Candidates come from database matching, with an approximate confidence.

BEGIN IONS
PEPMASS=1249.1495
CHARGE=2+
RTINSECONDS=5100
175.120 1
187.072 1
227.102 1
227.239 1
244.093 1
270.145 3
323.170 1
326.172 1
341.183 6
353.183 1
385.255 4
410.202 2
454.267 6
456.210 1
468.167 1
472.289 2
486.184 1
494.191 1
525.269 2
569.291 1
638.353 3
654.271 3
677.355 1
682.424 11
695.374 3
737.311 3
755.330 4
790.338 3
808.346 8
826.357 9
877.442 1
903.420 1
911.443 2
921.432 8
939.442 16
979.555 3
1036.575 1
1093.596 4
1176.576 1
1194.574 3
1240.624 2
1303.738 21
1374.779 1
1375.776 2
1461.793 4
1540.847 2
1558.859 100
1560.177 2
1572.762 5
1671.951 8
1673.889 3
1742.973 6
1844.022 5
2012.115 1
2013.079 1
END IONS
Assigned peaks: y1+ at 175.12, internal-EG at 187.07, internal-EP at 227.10, internal-PAT at 270.15, internal-PATA at 341.18, internal-PSPA at 353.18, y3+ at 385.26, internal-PATAI at 454.27, b5-H2O+ at 468.17, y4+ at 472.29, b5+ at 486.18, internal-PSPATA at 525.27, b7+ at 654.27, y6+ at 682.42, b8-H2O+ at 737.31, b8+ at 755.33, b9-H2O+ at 808.35, b9+ at 826.36, a10+ at 911.44, b10-H2O+ at 921.43, b10+ at 939.44, y9+ at 979.56, y10+ at 1036.58, y11+ at 1093.60, b13+ at 1194.57, prec-NH3++ at 1240.62, y13+ at 1303.74, y14+ at 1374.78, y14+ isotope at 1375.78, y15+ at 1461.79, y16-H2O+ at 1540.85, y16+ at 1558.86, y17+ at 1671.95, y18+ at 1742.97, y19+ at 1844.02, y21+ at 2012.12
Possible sequences: {"DEGPSPATAIPSAPLGGPAEPLSPLR": "almost certain"}
Modified residues: none
Elemental formula: C110H177N29O37
Calculated mass: 2496.2860 Da
Precursor error: -0.6 ppm
Share of listed intensity explained: 88%
Protein: xanthine dehydrogenase (MXAN_3143, Q1D7M7)

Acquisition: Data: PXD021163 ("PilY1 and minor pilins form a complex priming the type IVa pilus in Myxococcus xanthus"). The sample derives from Myxococcus xanthus DK 1622. Sample details: strain: DK1622 derivative. Cleavage enzyme: trypsin. Note that the instrument was Q Exactive.